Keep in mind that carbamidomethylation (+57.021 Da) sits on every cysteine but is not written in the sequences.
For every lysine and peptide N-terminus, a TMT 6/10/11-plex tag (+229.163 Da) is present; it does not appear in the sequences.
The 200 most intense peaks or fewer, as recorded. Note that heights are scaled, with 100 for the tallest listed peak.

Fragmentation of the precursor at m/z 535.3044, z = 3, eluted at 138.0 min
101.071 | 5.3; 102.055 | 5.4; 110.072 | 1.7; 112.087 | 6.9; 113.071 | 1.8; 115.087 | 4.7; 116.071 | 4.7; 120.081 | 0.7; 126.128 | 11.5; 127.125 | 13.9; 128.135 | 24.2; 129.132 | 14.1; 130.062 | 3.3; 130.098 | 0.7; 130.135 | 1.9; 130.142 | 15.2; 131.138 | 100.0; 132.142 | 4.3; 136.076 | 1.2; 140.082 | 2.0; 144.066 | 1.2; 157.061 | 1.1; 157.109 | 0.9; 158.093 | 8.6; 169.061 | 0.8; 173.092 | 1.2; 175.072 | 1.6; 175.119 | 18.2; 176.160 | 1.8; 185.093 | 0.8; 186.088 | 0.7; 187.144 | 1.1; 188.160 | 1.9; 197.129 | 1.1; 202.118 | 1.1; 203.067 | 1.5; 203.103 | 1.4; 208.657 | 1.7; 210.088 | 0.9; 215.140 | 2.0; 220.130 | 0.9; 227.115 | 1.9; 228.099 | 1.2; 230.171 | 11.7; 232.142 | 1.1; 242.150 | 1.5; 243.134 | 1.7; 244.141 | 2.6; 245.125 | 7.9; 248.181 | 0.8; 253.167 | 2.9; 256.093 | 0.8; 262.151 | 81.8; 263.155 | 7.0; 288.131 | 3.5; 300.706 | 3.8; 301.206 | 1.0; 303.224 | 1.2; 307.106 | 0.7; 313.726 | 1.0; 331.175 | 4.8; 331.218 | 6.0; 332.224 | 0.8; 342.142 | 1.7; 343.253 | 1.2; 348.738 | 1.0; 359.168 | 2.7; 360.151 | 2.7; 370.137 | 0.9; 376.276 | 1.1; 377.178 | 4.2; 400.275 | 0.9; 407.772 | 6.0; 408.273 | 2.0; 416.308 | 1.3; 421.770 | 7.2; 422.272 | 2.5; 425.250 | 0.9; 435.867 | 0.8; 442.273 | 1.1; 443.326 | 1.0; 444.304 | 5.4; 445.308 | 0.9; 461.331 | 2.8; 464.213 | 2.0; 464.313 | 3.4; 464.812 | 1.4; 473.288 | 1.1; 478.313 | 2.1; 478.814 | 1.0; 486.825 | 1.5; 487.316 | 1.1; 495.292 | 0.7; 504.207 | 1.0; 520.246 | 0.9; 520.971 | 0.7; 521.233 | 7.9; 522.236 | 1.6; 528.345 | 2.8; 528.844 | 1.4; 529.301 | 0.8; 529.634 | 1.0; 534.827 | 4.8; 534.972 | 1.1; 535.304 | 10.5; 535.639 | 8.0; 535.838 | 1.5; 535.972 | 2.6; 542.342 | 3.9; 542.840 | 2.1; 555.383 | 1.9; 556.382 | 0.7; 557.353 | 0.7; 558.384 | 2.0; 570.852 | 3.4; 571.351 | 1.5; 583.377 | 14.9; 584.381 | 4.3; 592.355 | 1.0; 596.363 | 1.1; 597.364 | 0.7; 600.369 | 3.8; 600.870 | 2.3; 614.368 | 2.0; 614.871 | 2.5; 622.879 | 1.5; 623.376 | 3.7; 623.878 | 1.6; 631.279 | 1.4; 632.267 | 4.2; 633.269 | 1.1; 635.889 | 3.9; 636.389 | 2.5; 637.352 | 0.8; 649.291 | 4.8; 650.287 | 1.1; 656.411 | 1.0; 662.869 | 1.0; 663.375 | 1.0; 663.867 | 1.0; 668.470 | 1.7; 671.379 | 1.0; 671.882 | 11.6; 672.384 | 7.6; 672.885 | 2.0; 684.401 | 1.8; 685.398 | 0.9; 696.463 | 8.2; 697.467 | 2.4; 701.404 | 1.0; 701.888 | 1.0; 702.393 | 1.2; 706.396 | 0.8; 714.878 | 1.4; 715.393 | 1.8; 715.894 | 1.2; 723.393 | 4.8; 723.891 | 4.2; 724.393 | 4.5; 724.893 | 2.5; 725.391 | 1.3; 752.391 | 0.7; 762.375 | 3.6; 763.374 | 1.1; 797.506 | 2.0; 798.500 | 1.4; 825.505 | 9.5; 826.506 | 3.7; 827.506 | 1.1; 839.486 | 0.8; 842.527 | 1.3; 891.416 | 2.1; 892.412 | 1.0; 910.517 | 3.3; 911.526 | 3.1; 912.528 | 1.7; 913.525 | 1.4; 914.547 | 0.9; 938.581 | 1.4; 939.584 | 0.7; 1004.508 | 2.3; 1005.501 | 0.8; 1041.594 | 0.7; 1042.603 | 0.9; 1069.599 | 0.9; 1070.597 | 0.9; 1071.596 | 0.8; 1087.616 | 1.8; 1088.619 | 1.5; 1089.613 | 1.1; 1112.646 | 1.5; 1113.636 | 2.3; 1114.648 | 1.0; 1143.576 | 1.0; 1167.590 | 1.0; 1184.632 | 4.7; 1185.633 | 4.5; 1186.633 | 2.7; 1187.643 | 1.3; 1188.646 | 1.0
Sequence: TIRLELQGSN(deam)SR
Conf.: 99%
Modified residues: deamidation on N10
Formula: C64[13C]4H119N20[15N]O23
Mass error: +1.3 ppm
Matched intensity: 73%
Bond coverage: 11 of 11
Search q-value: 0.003
Source protein: Nucleolin (Ncl, P09405)
Protein's organism: Mus musculus
Neutral mass: 1602.891 Da
Residues whose order the peaks leave open: none
Fragment matches: 131.138 = tag reporter | 262.151 = y_2+ | 128.135 = tag reporter | 175.119 = y_1+ | 130.142 = tag reporter | 583.377 = b_3-NH3+ | 129.132 = tag reporter | 127.125 = tag reporter | 230.171 = whole tag | 671.882 = b_10++ | 126.128 = tag reporter | 535.304 = parent+++ | 825.505 = b_5-NH3+ | 158.093 = y_1-NH3+ | 696.463 = b_4-NH3+ | 535.639 = parent+++ isotope | 245.125 = y_2-NH3+ | 521.233 = y_5+ | 672.384 = b_10++ isotope | 421.770 = b_5++ | 263.155 = y_2+ isotope | 112.087 = imm(R-NH3) | 331.218 = b_1+ | 444.304 = b_2+ | 102.055 = imm(E) | 101.071 = imm(Q) | 649.291 = y_6+ | 132.142 = tag reporter isotope | 584.381 = b_3-NH3+ isotope | 632.267 = y_6-NH3+ | 377.178 = y_3+ | 542.342 = b_7++ | 300.706 = b_3++ | 826.506 = b_5-NH3+ isotope | 762.375 = y_7+ | 570.852 = b_8++ | 359.168 = y_3-H2O+ | 360.151 = y_3-NH3+ | 535.972 = parent+++ 2nd isotope | 244.141 = y_2-H2O+ | 422.272 = b_5++ isotope | 614.871 = b_9++ isotope | 697.467 = b_4-NH3+ isotope | 1004.508 = y_9+ | 542.840 = b_7++ isotope | 478.313 = b_6++ | 891.416 = y_8+ | 614.368 = b_9++ | 464.213 = y_4+ | 215.140 = internal LE-CO | 672.885 = b_10++ 2nd isotope | 130.135 = tag reporter | 715.393 = b_11++ | 243.134 = internal LE | 175.072 = internal SN(deam)-CO | 522.236 = y_5+ isotope | 203.067 = internal SN(deam) | 242.150 = internal LQ | 571.351 = b_8++ isotope | 631.279 = y_6-H2O+ | 938.581 = b_6-NH3+ | 416.308 = a_2+ | 842.527 = b_5+ | 715.894 = b_11++ isotope | 303.224 = a_1+ | 633.269 = y_6-NH3+ isotope | 827.506 = b_5-NH3+ 2nd isotope | 763.374 = y_7+ isotope | 348.738 = b_4-NH3++ | 478.814 = b_6++ isotope | 301.206 = b_3++ isotope | 663.375 = b_10-NH3++ | 892.412 = y_8+ isotope | 1143.576 = y_10-NH3+ | 504.207 = y_5-NH3+ | 529.634 = parent-NH3+++ | 445.308 = b_2+ isotope | 157.109 = y_1-H2O+ | 529.301 = parent-H2O+++ | 637.352 = y_11++ | 706.396 = b_11-H2O++ | 332.224 = b_1+ isotope | 186.088 = internal QG | 939.584 = b_6-NH3+ isotope

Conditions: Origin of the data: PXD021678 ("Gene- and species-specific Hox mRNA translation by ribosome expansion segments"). Material from Mus musculus was analysed. 4xS1m aptamer RNA affinity pulldown from cryomilled lysates, RNase A elution, reduction/alkylation, trypsin digestion, C18 desalting, TMT 6plex labelling; nano-UPLC C18 180 min gradient, Orbitrap Elite data-dependent top-15 HCD. Conditions of this sample: strain: C3H/10T1/2; material: cell lysate; extract: 4xS1m aptamer RNA pulldown, RNase A eluate. Enzyme: trypsin. Recorded with HCD fragmentation (instrument: LTQ Orbitrap Elite).